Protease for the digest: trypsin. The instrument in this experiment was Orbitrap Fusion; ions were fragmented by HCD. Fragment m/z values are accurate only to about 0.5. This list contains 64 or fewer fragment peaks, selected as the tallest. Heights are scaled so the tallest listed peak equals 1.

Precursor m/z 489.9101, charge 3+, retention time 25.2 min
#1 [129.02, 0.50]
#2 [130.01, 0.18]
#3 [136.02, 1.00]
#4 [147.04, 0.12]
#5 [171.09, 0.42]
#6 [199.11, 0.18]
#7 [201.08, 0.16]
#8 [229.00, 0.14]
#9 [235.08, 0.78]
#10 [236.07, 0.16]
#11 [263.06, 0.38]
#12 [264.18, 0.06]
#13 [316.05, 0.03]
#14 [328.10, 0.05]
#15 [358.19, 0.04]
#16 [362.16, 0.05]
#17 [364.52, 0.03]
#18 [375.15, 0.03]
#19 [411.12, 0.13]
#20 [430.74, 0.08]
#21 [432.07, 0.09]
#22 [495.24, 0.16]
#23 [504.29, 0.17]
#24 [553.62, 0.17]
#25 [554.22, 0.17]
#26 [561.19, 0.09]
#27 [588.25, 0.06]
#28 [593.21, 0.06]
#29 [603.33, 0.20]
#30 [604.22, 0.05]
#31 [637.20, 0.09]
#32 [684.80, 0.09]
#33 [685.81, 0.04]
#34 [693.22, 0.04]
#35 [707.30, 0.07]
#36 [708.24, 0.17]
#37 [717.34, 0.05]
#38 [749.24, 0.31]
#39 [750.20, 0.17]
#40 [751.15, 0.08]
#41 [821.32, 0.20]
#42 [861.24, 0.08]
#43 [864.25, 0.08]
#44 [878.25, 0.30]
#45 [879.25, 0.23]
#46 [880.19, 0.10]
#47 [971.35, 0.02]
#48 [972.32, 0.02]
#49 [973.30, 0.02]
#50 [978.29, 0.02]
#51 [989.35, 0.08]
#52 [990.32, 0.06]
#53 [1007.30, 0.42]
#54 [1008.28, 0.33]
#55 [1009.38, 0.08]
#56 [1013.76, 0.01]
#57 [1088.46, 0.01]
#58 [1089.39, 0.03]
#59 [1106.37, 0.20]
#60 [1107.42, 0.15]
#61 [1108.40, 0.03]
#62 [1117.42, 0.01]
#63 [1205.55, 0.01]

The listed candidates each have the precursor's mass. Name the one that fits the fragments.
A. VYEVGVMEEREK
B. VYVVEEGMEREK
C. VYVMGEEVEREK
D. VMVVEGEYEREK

Result: B, VYVVEEGMEREK. Compare the matched b and y ions: 9 for A, 15 for B, 10 for C and 4 for D.

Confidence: confident
Assignments: 147.04 is y1, 432.07 is y3, 561.19 is y4, 749.24 is y6, 375.15 is y6^2, 878.25 is y7, 1007.30 is y8, 504.29 is y8^2, 1106.37 is y9, 554.22 is y9^2, 1205.55 is y10, 603.33 is y10^2, 684.80 is y11^2, 263.06 is b2, 362.16 is b3, 129.02 is y1-H2O, 861.24 is y7-NH3, 430.74 is y7-H2O^2, 989.35 is y8-H2O, 495.24 is y8-H2O^2, 1089.39 is y9-NH3, 235.08 is a2, 136.02 is Y immonium, 750.20 is y6 M+1, 1008.28 is y8 M+1, 1107.42 is y9 M+1